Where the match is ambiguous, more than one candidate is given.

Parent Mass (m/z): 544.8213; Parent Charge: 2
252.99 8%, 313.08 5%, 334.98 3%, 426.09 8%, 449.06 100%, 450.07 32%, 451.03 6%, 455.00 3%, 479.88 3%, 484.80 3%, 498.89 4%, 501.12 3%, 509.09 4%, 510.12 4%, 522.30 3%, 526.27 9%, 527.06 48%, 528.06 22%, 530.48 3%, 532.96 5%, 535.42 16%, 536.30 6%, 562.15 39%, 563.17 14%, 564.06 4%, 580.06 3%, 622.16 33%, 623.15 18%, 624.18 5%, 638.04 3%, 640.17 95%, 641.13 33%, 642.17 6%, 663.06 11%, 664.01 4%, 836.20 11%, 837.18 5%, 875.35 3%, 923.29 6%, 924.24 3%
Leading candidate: NVVLTIPVSF
Estimated confidence: secure, 99%
Modifications: none
Chemical formula: C52H85N11O14
Precursor error: +0.3 ppm
Backbone bonds with an ion: 7 of 9
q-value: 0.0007
Measured neutral mass: 1087.628 Da
Termini: one end was not made by the enzyme
Order not fixed by the main ion series: N1-V2, P7-V8
Fragment assignments: 252.99: y2 | 313.08: b3 | 426.09: b4 | 449.06: y4 | 450.07: y4 iso1 | 509.09: b5-H2O | 510.12: b5-NH3 | 527.06: b5 | 528.06: b5 iso1 | 535.42: precursor-H2O^2 | 562.15: y5 | 563.17: y5 iso1 | 622.16: b6-H2O | 640.17: b6 | 641.13: b6 iso1 | 663.06: y6 | 664.01: y6 iso1 | 836.20: b8 | 837.18: b8 iso1 | 875.35: y8 | 923.29: b9 | 924.24: b9 iso1

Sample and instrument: Enzyme: trypsin. Tandem mass spectra were obtained by CID. Fragment masses are of low resolution, good to about 0.5 m/z.